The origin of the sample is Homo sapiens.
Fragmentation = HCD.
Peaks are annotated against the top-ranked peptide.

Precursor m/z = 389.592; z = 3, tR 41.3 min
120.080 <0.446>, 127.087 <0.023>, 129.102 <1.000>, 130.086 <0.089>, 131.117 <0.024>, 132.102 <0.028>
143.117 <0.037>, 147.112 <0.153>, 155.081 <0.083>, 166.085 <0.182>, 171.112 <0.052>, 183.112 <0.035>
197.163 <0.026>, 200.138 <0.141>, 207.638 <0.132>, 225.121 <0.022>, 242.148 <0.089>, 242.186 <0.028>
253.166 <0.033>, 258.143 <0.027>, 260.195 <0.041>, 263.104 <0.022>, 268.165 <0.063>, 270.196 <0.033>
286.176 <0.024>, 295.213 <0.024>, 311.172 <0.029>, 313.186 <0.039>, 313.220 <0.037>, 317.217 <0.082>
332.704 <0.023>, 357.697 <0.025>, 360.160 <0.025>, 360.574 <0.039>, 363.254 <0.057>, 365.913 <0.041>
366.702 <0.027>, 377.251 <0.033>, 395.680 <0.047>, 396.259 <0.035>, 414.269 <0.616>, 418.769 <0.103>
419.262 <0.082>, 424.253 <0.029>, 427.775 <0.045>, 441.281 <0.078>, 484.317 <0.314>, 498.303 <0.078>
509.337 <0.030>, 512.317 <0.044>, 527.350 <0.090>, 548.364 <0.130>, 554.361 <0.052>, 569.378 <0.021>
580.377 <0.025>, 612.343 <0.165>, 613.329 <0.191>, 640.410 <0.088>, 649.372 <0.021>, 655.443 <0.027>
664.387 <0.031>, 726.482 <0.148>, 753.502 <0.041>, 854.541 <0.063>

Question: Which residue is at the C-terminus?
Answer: K, lysine.

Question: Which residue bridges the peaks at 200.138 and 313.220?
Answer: Gap 113.082: leucine or isoleucine (L/I), residue mass 113.084.

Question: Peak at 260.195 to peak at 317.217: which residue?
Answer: The difference is 57.022, which corresponds to glycine (G), residue mass 57.021.

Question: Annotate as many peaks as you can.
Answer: int PG-CO at 127.087, y1-H2O at 129.102, y1-NH3 at 130.086, int GL-CO at 143.117, y1 at 147.112, int PG at 155.081, int GL at 171.112, b2-NH3 at 183.112, b2 at 200.138, y4²⁺ at 207.638, int IQ at 242.148, y2-H2O at 242.186, y2 at 260.195, int IPG at 268.165, b3-H2O at 295.213, int IQA at 313.186, b3 at 313.220, y3 at 317.217, y10³⁺ at 365.913, b7²⁺ at 377.251, y4-H2O at 396.259, y4 at 414.269, y8-NH3²⁺ at 419.262, b4-NH3 at 424.253, y8²⁺ at 427.775, b4 at 441.281, y9²⁺ at 484.317, b5 at 512.317, y5 at 527.350, y10²⁺ at 548.364, b6 at 640.410, y6 at 655.443, y7 at 726.482, y8 at 854.541

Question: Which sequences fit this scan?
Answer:
- AKIQAKIPGLK (almost certain, 99%)